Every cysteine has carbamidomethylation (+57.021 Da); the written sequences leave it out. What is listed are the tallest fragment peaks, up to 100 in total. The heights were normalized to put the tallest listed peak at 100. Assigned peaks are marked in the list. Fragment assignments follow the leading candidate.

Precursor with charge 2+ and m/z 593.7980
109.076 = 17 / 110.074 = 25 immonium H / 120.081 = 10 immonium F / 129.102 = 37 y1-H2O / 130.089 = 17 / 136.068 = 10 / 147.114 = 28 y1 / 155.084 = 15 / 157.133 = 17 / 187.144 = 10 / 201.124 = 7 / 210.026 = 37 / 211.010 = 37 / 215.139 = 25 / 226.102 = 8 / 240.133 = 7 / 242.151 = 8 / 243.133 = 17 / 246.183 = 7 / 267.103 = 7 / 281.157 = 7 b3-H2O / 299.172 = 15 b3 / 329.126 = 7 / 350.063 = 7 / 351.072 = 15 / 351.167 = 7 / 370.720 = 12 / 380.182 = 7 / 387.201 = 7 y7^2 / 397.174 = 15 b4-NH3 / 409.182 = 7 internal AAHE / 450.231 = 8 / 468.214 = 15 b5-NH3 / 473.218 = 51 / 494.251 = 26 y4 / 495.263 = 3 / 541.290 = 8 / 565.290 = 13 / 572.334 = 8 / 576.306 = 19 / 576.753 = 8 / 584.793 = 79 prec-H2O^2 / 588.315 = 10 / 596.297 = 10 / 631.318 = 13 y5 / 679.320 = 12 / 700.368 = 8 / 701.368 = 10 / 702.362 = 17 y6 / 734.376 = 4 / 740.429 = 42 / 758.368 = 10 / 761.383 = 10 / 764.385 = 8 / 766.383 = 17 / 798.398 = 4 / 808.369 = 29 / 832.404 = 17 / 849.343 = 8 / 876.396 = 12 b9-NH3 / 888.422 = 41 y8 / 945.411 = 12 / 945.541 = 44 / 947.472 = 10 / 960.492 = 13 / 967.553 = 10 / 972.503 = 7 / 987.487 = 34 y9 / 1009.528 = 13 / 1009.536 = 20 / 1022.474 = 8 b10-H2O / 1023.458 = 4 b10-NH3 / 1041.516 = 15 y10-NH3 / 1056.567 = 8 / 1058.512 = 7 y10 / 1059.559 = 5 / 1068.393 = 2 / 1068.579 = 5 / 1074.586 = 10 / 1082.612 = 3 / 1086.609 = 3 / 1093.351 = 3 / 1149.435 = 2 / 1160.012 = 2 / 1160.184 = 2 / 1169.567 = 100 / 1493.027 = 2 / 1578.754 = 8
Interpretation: QAVDAAHEAFK
ID confidence: high
Modifications: none
Chemical formula: C52H79N15O17
Error: +3.0 ppm
Intensity explained: 32%
Precursor neutral mass: 1185.581 Da
Order not fixed by the main ion series: E8-F10

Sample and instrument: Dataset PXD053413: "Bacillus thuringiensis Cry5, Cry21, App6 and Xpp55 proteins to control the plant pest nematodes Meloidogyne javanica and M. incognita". The sample material stems from Bacillus thuringiensis. Proteolytic enzyme: trypsin. Measurements were performed with TripleTOF 6600 as the instrument.